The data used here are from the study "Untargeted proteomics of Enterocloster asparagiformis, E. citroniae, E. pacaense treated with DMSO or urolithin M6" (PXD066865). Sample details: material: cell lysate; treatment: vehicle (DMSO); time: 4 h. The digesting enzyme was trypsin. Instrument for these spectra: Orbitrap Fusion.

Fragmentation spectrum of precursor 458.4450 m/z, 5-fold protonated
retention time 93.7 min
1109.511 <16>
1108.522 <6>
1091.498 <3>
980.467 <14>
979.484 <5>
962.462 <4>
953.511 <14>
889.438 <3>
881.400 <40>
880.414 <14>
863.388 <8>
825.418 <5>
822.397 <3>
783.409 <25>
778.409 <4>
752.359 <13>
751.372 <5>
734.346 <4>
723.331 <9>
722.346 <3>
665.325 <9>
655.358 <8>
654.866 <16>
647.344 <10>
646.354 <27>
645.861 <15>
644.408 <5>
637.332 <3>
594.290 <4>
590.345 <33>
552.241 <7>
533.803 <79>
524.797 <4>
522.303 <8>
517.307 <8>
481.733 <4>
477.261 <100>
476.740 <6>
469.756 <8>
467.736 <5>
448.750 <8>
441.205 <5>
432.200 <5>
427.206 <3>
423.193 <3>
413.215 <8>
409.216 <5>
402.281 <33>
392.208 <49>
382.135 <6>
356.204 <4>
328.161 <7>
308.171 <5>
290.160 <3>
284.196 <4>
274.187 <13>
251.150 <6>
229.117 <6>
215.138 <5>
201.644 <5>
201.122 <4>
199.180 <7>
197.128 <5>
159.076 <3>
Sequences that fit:
1. GTLHLN[Deamidated]DEVEIIGIHEDVRK | fairly confident
PTMs: deamidation on N6
Chemical formula: C99H162N28O34
Theoretical neutral mass: 2287.1808 Da
Precursor mass error: +3.4 ppm
Intensity explained: 78%
Bonds covered: 15 of 19
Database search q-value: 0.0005
Interpreted peaks: 477.261 (y8 2+); 533.803 (y9 2+); 392.208 (y6 2+); 881.400 (b8); 402.281 (y3); 590.345 (y10 2+); 646.354 (y5); 783.409 (y6); 654.866 (y11 2+); 1109.511 (b10); 645.861 (y11-H2O 2+); 980.467 (b9); 953.511 (y8); 752.359 (b7); 517.307 (y4); 448.750 (y7 2+); 863.388 (b8-H2O); 522.303 (b5); 382.135 (int HED); 251.150 (int LH); 229.117 (int LN[Deamidated]); 409.216 (b4); 215.138 (int TL); 201.644 (y3 2+); 432.200 (b8-H2O 2+); 308.171 (int GIH); 197.128 (int TL-H2O); 441.205 (b8 2+); 734.346 (b7-H2O); 284.196 (int IIG); 962.462 (b9-H2O); 524.797 (y9-H2O 2+); 201.122 (int LN[Deamidated]-CO); 481.733 (b9-H2O 2+); 356.204 (y9 3+); 637.332 (b6); 1091.498 (b10-H2O); 159.076 (b2)